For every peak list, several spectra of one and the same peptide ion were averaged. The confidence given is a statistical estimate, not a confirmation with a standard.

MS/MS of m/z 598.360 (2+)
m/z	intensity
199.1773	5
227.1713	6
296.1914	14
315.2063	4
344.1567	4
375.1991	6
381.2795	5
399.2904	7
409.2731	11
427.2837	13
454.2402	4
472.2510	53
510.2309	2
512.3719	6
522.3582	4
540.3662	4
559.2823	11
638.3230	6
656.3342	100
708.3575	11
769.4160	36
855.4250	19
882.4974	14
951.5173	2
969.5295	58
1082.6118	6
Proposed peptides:
- LLSLLPSPPMK (near certain)
PTMs: none
Formula: C56H98N12O14S
Theoretical neutral mass: 1194.7046 Da
Backbone bonds with an ion: 8 of 10
Order taken from the database: P9-K11
Ions assigned: 656.33 is y6, 969.53 is y9, 472.25 is y4, 769.42 is y7, 882.50 is y8, 296.19 is b3-H2O, 427.28 is b4, 409.27 is b4-H2O, 559.28 is y5, 399.29 is a4, 512.37 is a5, 227.17 is b2, 1082.61 is y10, 638.32 is y6-H2O, 375.20 is y3, 199.18 is a2, 540.37 is b5, 522.36 is b5-H2O, 454.24 is y4-H2O, 510.23 is int. PSPPM, 951.52 is y9-H2O

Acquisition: The sample is from Zea mays. Fragmentation type: CID.